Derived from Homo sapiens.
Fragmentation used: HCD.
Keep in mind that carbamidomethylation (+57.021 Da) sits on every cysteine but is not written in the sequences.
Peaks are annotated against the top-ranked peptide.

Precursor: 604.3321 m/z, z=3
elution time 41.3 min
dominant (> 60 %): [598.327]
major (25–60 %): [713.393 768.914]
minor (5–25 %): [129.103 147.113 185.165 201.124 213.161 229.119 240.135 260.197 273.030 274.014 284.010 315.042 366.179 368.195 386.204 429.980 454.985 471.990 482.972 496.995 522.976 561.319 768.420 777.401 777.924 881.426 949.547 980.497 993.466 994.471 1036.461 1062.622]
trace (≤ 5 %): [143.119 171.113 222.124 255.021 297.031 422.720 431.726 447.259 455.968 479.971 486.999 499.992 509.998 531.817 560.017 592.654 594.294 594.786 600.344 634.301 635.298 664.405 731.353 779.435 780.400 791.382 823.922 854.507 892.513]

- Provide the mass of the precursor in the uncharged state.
  Neutral mass = 3 × (m/z − 1.00728) = 1809.974 Da.

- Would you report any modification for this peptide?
  None to report.

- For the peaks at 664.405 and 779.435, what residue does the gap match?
  The spacing comes out at 115.030. That corresponds to aspartate (D), residue mass 115.027.

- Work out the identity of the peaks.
  m/z 129.103: y1-H2O
m/z 143.119: internal LG-CO
m/z 147.113: y1
m/z 171.113: internal LG
m/z 201.124: internal LD-CO
m/z 229.119: internal LD
m/z 240.135: b2-H2O
m/z 260.197: y2
m/z 366.179: b6-H2O²⁺
m/z 368.195: b3-H2O
m/z 386.204: b3
m/z 422.720: b7-H2O²⁺
m/z 431.726: b7²⁺
m/z 531.817: y9²⁺
m/z 561.319: y14³⁺
m/z 594.294: b5-H2O
m/z 598.327: parent-H2O³⁺
m/z 600.344: y10²⁺
m/z 664.405: y5
m/z 713.393: y12²⁺
m/z 731.353: b6-H2O
m/z 768.420: y13-H2O²⁺
m/z 768.914: y13-NH3²⁺
m/z 779.435: y6
m/z 892.513: y7
m/z 949.547: y8
m/z 1062.622: y9

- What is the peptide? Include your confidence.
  {"EKQPEHLGLDQYIIK": "confident"}